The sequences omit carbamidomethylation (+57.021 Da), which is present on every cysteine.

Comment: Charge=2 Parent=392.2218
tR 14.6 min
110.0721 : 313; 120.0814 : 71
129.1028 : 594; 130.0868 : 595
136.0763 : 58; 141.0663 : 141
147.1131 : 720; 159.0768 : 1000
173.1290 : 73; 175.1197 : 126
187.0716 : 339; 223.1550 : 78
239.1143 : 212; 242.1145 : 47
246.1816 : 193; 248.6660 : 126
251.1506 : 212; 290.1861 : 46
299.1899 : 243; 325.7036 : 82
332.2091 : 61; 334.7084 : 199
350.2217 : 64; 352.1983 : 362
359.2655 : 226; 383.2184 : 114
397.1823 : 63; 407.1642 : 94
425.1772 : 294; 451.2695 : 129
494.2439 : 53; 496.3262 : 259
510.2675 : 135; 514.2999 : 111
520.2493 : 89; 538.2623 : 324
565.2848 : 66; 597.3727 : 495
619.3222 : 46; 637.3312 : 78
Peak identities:
147.1131 y1+ +K
246.1816 y2+ +V
359.2655 y3+ +L
496.3262 y4+ +H
248.6660 y4++
597.3727 y5+ +T
299.1899 y5++
334.7084 y6++ +A
187.0716 b2+ +DA
425.1772 b4+ +TH
538.2623 b5+ +L
637.3312 b6+ +V
129.1028 y1-H2O+
130.0868 y1-NH3+
290.1861 y5-H2O++
325.7036 y6-H2O++
407.1642 b4-H2O+
520.2493 b5-H2O+
619.3222 b6-H2O+
159.0768 a2+
397.1823 a4+
510.2675 a5+
383.2184 prec-H2O++
223.1550 HL-CO internal
239.1143 TH internal
251.1506 HL internal
350.2217 HLV internal
352.1983 THL internal
451.2695 THLV internal
110.0721 immonium H
Peptide: DATHLVK [secure]
Elemental formula: C34H58N10O11 | Monoisotopic mass: 782.4287 Da | Share of listed intensity explained: 91% | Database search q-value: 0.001 | From protein: S-formylglutathione hydrolase (ESD, P10768) | Position in protein: 203-209 | Species: Homo sapiens | Order not shown by the fragments: none

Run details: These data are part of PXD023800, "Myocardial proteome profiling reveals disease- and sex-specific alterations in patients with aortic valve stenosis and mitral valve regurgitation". The sample was taken from Homo sapiens. Recorded for this sample: run type: pooled QC; method: Q Exactive HF-X, label-free data-dependent acquisition, unfractionated. Proteins were subjected to digestion with trypsin. Method used for fragmentation: HCD.